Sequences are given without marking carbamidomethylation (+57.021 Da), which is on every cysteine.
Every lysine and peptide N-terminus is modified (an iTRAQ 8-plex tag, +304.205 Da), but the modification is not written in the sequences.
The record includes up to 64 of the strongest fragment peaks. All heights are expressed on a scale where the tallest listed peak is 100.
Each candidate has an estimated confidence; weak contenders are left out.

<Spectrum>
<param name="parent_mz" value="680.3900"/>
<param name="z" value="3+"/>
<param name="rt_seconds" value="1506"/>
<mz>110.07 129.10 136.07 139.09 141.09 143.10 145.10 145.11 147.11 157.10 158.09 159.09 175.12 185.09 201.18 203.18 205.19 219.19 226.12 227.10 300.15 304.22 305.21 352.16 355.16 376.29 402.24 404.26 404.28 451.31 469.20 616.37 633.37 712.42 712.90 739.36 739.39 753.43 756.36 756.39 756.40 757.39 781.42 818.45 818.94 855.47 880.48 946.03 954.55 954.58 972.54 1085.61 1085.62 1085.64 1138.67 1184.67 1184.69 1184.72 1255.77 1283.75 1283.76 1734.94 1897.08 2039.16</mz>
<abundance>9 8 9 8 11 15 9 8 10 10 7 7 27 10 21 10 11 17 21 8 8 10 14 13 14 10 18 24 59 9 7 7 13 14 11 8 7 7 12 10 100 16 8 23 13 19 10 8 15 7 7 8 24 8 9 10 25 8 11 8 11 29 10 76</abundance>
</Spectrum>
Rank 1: VPDREALVVPQENIR - 99%
Error: +0.2 ppm | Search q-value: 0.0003 | Taxon: Felis catus | Observed mass: 2038.148 Da | Order not fixed by the main ion series: P2-D3, R4-E5, P10-E12, N13-I14
Assignments: y1 at 175.12 | internal-PQ at 226.12 | internal-PQE at 355.16 | a1 at 376.29 | y3 at 402.24 | b1 at 404.28 | b3 at 616.37 | b9-H2O 2+ at 633.37 | y6 at 756.40 | y14 2+ at 818.45 | y7 at 855.47 | y8 at 954.55 | b6 at 972.54 | b7 at 1085.62 | y10 at 1138.67 | b8 at 1184.69 | a9 at 1255.77 | b9 at 1283.76 | b13-NH3 at 1734.94 | p at 2039.16

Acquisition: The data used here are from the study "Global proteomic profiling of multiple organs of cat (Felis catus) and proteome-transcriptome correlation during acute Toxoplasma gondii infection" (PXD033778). The sample was obtained from Felis catus. Conditions of this sample: time: 7 days post-infection. The digest was prepared with trypsin. Data acquired on TripleTOF 5600.